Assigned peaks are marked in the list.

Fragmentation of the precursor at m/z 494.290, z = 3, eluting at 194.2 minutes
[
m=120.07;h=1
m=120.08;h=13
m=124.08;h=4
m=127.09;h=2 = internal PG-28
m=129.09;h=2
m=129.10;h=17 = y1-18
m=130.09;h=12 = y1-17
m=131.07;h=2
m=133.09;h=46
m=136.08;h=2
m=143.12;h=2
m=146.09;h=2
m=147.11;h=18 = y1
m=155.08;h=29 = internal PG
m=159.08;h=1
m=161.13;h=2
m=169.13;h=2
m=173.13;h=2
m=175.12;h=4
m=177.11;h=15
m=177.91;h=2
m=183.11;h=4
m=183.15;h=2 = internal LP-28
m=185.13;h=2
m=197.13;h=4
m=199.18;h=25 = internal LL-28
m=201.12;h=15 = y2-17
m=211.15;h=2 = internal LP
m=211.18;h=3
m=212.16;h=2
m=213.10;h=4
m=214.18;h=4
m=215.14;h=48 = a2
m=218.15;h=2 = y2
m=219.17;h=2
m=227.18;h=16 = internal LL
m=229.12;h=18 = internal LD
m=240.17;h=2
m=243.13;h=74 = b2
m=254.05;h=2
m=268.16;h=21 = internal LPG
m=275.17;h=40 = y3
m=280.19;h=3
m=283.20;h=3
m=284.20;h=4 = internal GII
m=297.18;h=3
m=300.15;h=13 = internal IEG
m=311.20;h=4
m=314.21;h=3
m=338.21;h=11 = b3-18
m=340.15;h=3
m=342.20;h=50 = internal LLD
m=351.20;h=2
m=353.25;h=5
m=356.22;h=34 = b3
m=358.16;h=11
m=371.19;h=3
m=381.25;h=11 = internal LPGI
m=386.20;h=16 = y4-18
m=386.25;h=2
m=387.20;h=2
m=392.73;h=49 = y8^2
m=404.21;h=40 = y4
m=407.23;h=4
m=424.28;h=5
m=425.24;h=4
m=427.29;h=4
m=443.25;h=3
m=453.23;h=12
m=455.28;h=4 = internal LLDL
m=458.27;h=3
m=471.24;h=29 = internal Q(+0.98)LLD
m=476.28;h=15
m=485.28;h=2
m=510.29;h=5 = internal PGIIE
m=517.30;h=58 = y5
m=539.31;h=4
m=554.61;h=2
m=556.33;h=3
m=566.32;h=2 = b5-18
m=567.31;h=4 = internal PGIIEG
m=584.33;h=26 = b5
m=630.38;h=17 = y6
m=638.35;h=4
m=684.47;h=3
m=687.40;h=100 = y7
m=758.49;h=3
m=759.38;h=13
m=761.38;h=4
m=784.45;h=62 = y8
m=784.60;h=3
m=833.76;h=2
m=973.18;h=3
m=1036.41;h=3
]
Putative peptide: IQ(+0.98)LLDLPGIIEGAK
Estimated probability: 98%
Chemical formula: C68H117N15O21; Theoretical neutral mass: 1479.8548 Da; Cleavages seen: 11 of 13; Protein: Developmentally-regulated GTP-binding protein 1 (DRG1, Q9Y295); Protein positions: 113-126; Species: Homo sapiens; Measured neutral mass: 1479.848 Da

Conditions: The sample is from Homo sapiens. Experimental condition: run type: fraction series; strain: HEK293; material: cells; dose: 250 µg peptide; fraction: 02. Digestion was done with trypsin. Peptide fragmentation: HCD.